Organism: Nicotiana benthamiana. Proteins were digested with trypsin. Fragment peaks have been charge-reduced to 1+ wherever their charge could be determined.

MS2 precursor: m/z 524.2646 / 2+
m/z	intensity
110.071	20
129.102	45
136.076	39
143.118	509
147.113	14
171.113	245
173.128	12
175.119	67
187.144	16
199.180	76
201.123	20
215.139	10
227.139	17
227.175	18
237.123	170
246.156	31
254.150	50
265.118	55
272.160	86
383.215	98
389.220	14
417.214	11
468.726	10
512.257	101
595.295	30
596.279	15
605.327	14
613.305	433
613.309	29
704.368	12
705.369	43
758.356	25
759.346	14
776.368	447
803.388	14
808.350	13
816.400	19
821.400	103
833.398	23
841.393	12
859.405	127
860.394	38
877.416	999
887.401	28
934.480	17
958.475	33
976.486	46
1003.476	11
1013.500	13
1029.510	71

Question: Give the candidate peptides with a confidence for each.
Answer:
- AVTYTEHAR	very high, 99%

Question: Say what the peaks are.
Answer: 110.071 is immonium H, 136.076 is immonium Y, 143.118 is a2, 171.113 is b2, 173.128 is int. VT-CO, 175.119 is y1, 201.123 is int. VT, 237.123 is int. TY-CO, 246.156 is y2, 254.150 is b3-H2O, 265.118 is int. TY, 272.160 is b3, 383.215 is y3, 417.214 is b4-H2O, 512.257 is y4, 595.295 is y5-H2O, 596.279 is y5-NH3, 613.305 is y5, 758.356 is y6-H2O, 759.346 is y6-NH3, 776.368 is y6, 859.405 is y7-H2O, 860.394 is y7-NH3, 877.416 is y7, 958.475 is y8-H2O, 976.486 is y8

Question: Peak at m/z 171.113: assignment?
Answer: m/z 171.113 is assigned as b2, that is, the first 2 residues (AV), charge 1+.